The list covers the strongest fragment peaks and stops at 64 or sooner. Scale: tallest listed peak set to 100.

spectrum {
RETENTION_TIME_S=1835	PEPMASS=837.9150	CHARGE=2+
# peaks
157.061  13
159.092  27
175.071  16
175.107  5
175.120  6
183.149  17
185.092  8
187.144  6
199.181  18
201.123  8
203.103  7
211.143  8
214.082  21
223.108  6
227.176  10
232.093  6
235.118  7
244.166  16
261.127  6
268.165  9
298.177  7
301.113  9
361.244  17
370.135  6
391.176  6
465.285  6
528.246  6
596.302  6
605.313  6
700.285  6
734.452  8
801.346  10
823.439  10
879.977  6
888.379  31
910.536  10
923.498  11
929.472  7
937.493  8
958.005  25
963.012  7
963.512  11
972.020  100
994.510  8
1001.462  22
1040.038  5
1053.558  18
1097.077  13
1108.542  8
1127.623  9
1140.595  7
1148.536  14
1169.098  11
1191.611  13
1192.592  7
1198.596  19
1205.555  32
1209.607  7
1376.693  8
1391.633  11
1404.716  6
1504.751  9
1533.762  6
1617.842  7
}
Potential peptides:
1. LGIWGFLSTGDEHSR	confident, 99%
Modifications: none
Elemental formula: C75H111N21O23
Precursor mass error: -0.4 ppm
Explained intensity: 21%
Bond coverage: 8 of 14
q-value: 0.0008
Organism: Mus musculus
Neutral mass: 1673.815 Da
Residues the ladder does not order: L1-I3, T9-D11, E12-S14
Interpreted peaks: imm. W 159.09; y1 175.12; int(WGF) 391.18; y4 528.25; y7 801.35; y8 888.38; y9 1001.46; y10 1148.54; y11 1205.56; y12 1391.63

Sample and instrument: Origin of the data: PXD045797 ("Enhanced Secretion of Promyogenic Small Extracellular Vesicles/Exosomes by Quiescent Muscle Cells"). The sample is from Mus musculus. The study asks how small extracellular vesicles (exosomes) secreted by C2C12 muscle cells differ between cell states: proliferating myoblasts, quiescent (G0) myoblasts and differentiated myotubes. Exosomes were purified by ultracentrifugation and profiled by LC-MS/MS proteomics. Recorded for this sample: strain: C2C12A2 myoblast subclone; material: small extracellular vesicles (exosomes) from culture supernatant; extract: ultracentrifugation exosome pellet, SDS-PAGE in-gel trypsin digest. The enzyme used for digestion was trypsin. The instrument was Orbitrap Exploris 240, and the fragmentation method was HCD.